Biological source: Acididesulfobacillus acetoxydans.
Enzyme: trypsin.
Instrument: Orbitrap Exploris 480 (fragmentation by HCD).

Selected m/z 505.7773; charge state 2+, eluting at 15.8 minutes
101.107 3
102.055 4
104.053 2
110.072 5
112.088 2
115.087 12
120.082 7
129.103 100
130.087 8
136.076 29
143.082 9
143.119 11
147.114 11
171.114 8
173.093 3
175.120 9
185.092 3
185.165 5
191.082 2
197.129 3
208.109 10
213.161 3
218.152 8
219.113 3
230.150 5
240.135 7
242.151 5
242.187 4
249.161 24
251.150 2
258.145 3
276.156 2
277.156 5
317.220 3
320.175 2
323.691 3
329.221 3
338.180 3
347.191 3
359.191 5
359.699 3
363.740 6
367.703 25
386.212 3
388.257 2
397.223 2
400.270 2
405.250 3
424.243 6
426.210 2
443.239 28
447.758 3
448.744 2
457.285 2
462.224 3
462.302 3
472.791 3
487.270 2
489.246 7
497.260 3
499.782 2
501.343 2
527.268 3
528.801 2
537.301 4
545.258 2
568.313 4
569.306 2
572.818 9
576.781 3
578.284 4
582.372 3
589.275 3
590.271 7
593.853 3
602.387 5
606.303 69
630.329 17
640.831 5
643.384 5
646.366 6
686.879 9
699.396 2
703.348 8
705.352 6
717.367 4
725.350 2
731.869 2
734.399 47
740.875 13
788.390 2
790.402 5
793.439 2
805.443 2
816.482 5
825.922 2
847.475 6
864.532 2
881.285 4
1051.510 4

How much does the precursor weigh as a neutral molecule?
The value is 1009.540 Da, the product of (m/z − 1.00728) and 2.

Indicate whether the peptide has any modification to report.
None.

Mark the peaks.
175.120 [y1 +R] | 386.212 [y3 +PN] | 443.239 [y4 +G] | 606.303 [y5 +Y] | 734.399 [y6 +K] | 367.703 [y6(2+)] | 847.475 [y7 +L] | 424.243 [y7(2+)] | 277.156 [b2 +YL] | 405.250 [b3 +K] | 568.313 [b4 +Y] | 426.210 [y4-17] | 589.275 [y5-17] | 717.367 [y6-17] | 359.191 [y6-17(2+)] | 705.352 [b6-17] | 249.161 [a2] | 497.260 [precursor-17(2+)] | 101.107 [Imm-K] | 112.088 [Imm-R-17] | 136.076 [Imm-Y]

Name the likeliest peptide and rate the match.
YLKYGPNR (99%)

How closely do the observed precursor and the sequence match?
The m/z should be 505.7745 in theory, so the error is +5.5 ppm.

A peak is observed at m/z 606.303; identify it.
mz=606.303; ion=y5; description=the last 5 residues (YGPNR), charge 1+

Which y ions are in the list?
y1, y3, y4, y5, y6 and y7.

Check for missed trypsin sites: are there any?
1 (after K3).